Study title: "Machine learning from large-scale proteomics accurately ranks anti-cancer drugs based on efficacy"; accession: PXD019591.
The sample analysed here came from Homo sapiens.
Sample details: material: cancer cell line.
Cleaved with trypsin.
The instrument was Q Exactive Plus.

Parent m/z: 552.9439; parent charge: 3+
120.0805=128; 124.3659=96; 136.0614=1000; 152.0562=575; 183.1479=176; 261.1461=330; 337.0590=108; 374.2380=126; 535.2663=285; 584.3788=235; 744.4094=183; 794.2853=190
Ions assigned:
374.2380 → y4
584.3788 → y6 +PL
744.4094 → y7 +C[Carbamidomethyl]
183.1479 → a2
Suggested sequence: LPPAAAS[Phospho]PGAC[Carbamidomethyl]PLLGGK - 60%
Observed mass: 1655.810 Da